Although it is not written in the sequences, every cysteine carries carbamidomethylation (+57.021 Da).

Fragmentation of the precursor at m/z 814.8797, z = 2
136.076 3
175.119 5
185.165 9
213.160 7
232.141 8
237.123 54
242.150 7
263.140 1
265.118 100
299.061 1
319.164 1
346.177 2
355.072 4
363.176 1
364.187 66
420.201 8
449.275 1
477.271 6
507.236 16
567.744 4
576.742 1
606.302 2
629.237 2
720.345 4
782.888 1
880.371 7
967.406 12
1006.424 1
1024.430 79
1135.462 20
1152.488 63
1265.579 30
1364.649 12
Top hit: TYVIQGSCNVSGMGR (prob. 0.99)
Monoisotopic mass: 1627.7447 Da | Precursor error: +0.1 ppm | Cleavages seen: 13 of 14 | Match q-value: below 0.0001 | From protein: Putative glyceraldehyde-3-phosphate dehydrogenase, phosphorylating (gap, A0A060HNE8)
Ions assigned:
136.076 3 Y immonium
175.119 5 y(1)
185.165 9 internal-VI-CO
213.160 7 internal-VI
232.141 8 y(2)
237.123 54 a(2)
242.150 7 internal-IQ
263.140 1 internal-YV
265.118 100 b(2)
299.061 1 unknown
319.164 1 unknown
346.177 2 b(3)-H2O
355.072 4 unknown
363.176 1 y(3)
364.187 66 b(3)
420.201 8 y(4)
449.275 1 a(4)
477.271 6 b(4)
507.236 16 y(5)
567.744 4 y(11)-H2O^2
576.742 1 y(11)^2
606.302 2 y(6)
629.237 2 unknown
720.345 4 y(7)
782.888 1 unknown
880.371 7 y(8)
967.406 12 y(9)
1006.424 1 b(9)-NH3
1024.430 79 y(10)
1135.462 20 y(11)-NH3
1152.488 63 y(11)
1265.579 30 y(12)
1364.649 12 y(13)

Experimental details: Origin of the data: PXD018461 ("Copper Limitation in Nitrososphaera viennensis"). Source organism: Nitrososphaera viennensis EN76. Sample details: strain: EN76; material: cells; treatment: copper limitation (TETA chelator); time: 13 days; extract: TRIzol protein extract. Cleaved with trypsin. Mass spectrometer used: Q Exactive Plus. Multiply charged fragments may be listed at their singly charged m/z, since the data were charge-deconvoluted.